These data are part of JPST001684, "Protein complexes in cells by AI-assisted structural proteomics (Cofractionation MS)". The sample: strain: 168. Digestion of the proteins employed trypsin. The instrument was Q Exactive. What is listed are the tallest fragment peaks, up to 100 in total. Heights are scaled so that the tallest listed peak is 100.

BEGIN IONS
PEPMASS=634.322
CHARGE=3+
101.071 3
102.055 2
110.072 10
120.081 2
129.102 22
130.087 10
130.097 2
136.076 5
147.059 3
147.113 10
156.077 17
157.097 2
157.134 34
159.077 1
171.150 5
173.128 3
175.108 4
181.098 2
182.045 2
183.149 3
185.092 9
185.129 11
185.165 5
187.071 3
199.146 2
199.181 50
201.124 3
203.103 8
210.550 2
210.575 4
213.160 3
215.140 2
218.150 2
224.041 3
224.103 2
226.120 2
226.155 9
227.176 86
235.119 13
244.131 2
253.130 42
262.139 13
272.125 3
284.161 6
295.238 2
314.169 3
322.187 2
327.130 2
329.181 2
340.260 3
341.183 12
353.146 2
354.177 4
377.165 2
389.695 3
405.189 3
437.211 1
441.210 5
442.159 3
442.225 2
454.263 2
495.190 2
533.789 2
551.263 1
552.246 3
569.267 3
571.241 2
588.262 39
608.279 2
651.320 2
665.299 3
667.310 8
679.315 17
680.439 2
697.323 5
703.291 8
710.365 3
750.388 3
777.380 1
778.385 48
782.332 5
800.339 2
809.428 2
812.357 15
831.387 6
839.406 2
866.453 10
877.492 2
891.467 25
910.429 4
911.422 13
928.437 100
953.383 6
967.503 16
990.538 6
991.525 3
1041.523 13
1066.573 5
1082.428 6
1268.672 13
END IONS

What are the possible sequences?
IAHDNGAVIVVDGAQSTPH
Conf.: 0.99

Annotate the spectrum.
101.071 [Q immonium] | 110.072 [H immonium] | 156.077 [y1] | 157.134 [a2] | 185.129 [b2] | 235.119 [y2-H2O] | 253.130 [y2] | 272.125 [int(VDG)] | 314.169 [int(VVD)] | 322.187 [b3] | 354.177 [y3] | 389.695 [b8++] | 437.211 [b4] | 441.210 [y4] | 551.263 [b5] | 552.246 [y5-NH3] | 569.267 [y5] | 608.279 [b6] | 651.320 [a7] | 679.315 [b7] | 697.323 [y7] | 750.388 [a8] | 778.385 [b8] | 812.357 [y8] | 891.467 [b9] | 911.422 [y9] | 990.538 [b10]

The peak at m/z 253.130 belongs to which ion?
m/z 253.130 represents y2, namely the last 2 residues (PH), charge 1+.

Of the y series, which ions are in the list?
y1, y2, y3, y4, y5, y7, y8 and y9.

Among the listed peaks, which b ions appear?
b2, b3, b4, b5, b6, b7, b8, b9 and b10.

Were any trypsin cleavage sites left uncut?
Count: 0.